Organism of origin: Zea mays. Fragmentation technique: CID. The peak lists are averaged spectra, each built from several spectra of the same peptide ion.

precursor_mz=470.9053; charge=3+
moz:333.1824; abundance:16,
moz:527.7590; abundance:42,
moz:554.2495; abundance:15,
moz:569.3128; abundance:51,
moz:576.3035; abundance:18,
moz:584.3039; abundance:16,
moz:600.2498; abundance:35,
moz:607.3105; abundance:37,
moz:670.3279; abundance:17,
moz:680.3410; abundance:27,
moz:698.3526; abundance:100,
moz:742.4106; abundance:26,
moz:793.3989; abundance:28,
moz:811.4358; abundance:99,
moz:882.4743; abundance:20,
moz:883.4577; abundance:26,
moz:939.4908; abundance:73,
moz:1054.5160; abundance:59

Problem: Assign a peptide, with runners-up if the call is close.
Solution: AGDLDGALEVHWK 0.99

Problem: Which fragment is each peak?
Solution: 527.7590 [y9^2] | 569.3128 [y4] | 584.3039 [y10^2] | 600.2498 [b7] | 670.3279 [y12^2] | 680.3410 [y5-H2O] | 698.3526 [y5] | 811.4358 [y6] | 882.4743 [y7] | 939.4908 [y8] | 1054.5160 [y9]

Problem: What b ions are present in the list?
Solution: b7.

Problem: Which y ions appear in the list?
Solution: y4, y5, y6, y7, y8, y9, y10 and y12.